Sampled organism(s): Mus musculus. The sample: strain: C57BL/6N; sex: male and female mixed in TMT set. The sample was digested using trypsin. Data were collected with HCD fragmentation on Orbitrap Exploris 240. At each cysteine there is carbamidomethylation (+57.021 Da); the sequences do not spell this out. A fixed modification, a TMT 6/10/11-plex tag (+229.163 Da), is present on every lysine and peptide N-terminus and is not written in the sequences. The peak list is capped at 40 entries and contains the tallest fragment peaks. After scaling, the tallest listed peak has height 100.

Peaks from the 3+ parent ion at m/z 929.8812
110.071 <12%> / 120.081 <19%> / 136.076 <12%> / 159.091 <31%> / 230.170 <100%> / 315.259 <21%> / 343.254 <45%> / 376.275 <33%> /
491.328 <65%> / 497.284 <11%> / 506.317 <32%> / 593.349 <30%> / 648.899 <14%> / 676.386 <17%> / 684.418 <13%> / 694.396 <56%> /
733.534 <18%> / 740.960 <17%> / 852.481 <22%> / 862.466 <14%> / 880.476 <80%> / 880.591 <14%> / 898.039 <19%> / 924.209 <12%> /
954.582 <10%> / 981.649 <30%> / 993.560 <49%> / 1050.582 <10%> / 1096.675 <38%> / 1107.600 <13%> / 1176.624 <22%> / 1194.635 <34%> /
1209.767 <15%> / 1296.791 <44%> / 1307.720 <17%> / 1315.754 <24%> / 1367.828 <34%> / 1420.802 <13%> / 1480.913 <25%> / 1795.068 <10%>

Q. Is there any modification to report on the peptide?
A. Nope.

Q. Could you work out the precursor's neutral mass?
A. 2786.622 Da = 3 × (m/z − 1.00728).

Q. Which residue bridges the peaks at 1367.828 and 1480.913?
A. Peak-to-peak difference 113.085; matches leucine or isoleucine (L/I), residue mass 113.084.

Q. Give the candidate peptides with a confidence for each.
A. LYSTWIGGSILASLDTFKK [confident, 99%]

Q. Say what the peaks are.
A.
m/z 230.17: whole tag
m/z 880.48: b(5)
m/z 491.33: y(4)^2+
m/z 694.40: b(4)
m/z 993.56: b(6)
m/z 343.25: b(1)
m/z 1296.79: y(7)
m/z 1096.68: y(5)
m/z 1194.64: b(9)
m/z 1367.83: y(8)
m/z 376.28: y(1)
m/z 506.32: b(2)
m/z 159.09: W immonium
m/z 981.65: y(4)
m/z 593.35: b(3)
m/z 1480.91: y(9)
m/z 1176.62: b(9)-H2O
m/z 852.48: a(5)
m/z 315.26: a(1)
m/z 898.04: y(13)^2+
m/z 120.08: F immonium
m/z 733.53: y(2)
m/z 740.96: y(9)^2+
m/z 1307.72: b(10)
m/z 676.39: b(4)-H2O
m/z 1209.77: y(6)
m/z 862.47: b(5)-H2O
m/z 648.90: y(7)^2+
m/z 684.42: y(8)^2+
m/z 1420.80: b(11)
m/z 1107.60: b(8)
m/z 924.21: precursor-NH3^3+
m/z 136.08: Y immonium
m/z 1795.07: y(13)
m/z 1050.58: b(7)
m/z 954.58: y(14)^2+

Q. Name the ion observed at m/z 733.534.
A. Identity of m/z 733.534: y(2) - the last 2 residues (KK), charge 1+.

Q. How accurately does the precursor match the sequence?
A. The expected m/z is 929.8803, making the error +1.0 ppm.

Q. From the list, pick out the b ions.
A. b1, b2, b3, b4, b5, b6, b7, b8, b9, b10 and b11.